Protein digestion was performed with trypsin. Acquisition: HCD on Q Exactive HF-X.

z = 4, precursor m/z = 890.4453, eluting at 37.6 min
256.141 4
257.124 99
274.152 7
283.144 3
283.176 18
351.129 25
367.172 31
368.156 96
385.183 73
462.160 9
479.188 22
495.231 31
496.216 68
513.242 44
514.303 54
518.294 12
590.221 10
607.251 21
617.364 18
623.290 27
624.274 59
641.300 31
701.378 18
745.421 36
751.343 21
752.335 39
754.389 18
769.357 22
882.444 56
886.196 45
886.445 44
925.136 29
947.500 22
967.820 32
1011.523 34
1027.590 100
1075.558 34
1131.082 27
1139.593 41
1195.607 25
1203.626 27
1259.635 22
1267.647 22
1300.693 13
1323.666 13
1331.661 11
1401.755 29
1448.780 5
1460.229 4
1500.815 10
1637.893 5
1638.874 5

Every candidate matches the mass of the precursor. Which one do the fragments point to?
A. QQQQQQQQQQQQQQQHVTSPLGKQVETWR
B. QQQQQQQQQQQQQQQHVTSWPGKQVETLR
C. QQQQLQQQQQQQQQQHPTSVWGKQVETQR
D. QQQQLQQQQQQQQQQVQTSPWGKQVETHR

Option B, QQQQQQQQQQQQQQQHVTSWPGKQVETLR. The counts of b and y ions that match are 17 for A, 22 for B, 5 for C and 5 for D.

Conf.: 99%
Fragment assignments: b2 (257.124) | PGK internal (283.176) | b3-H2O (367.172) | b3-NH3 (368.156) | b3 (385.183) | b4-H2O (495.231) | b4-NH3 (496.216) | b4 (513.242) | y9++ (514.303) | y4 (518.294) | y5 (617.364) | b5-H2O (623.290) | b5-NH3 (624.274) | b5 (641.300) | y12++ (701.378) | y6 (745.421) | b6-H2O (751.343) | b6-NH3 (752.335) | b6 (769.357) | precursor-NH3++++ (886.196) | precursor-NH3++++ 13C (886.445) | y16++ (947.500) | y17++ (1011.523) | y9 (1027.590) | y18++ (1075.558) | y19-NH3++ (1131.082) | y19++ (1139.593) | y20++ (1203.626) | y21++ (1267.647) | y11 (1300.693) | y22++ (1331.661) | y12 (1401.755) | y13 (1500.815) | y14 (1637.893)